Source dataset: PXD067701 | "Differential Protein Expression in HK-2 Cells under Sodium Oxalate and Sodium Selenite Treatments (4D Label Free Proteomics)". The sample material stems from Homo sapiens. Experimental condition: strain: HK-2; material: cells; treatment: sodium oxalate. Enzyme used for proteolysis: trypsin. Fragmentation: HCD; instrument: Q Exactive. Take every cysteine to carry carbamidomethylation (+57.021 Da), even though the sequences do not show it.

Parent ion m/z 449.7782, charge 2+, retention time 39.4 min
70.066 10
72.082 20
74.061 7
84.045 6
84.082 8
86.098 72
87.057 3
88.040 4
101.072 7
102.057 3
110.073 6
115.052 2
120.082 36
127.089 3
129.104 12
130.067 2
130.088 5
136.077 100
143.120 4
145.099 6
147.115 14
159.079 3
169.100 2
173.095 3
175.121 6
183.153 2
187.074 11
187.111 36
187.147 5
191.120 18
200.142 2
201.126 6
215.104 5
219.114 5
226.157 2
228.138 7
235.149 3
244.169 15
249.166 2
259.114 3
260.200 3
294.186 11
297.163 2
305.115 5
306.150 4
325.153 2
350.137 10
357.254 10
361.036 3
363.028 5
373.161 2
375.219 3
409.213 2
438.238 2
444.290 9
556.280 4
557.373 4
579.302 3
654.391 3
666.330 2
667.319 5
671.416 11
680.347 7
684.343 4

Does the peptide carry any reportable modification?
None to report.

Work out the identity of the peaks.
{"y1": 147.115, "y2": 260.200, "y3": 357.254, "y4": 444.290, "y5": 557.373, "y6": 671.416, "b2": 115.052, "b3": 228.138, "y1-18": 129.104, "y1-17": 130.088, "y6-17": 654.391, "b4-17": 325.153, "b5-17": 438.238, "a2": 87.057, "a3": 200.142, "imm. P": 70.066, "imm. K-17": 84.082, "imm. L/I": 86.098}

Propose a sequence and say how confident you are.
GGLNLSPLK (near certain)

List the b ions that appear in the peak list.
b2 and b3.